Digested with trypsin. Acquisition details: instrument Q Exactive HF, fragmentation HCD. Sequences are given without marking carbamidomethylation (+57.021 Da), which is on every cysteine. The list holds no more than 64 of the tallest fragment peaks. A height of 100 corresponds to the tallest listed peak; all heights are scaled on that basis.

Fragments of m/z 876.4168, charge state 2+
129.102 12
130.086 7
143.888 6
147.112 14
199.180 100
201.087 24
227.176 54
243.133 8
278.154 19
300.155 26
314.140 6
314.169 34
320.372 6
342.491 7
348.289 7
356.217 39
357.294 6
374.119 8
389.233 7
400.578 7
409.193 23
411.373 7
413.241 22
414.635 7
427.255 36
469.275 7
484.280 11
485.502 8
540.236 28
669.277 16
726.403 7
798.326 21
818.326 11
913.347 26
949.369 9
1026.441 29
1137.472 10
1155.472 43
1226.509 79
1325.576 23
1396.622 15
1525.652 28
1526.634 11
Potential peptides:
1. LIEAVAELDEEMMMK | 99%
Elemental formula: C74H126N16O26S3 | Monoisotopic mass: 1750.8191 Da | Mass error: -0.0 ppm | Cleavages seen: 13 of 14
Peak annotations:
129.102  y1-H2O
130.086  y1-NH3
147.112  y1
199.180  a2
201.087  internal EA
227.176  b2
243.133  internal IE
278.154  y2
300.155  internal EAV
314.169  internal IEA
356.217  b3
374.119  internal DEE
409.193  y3
413.241  internal IEAV
427.255  b4
540.236  y4
669.277  y5
726.403  b7
798.326  y6
913.347  y7
1026.441  y8
1137.472  y9-H2O
1155.472  y9
1226.509  y10
1325.576  y11
1396.622  y12
1525.652  y13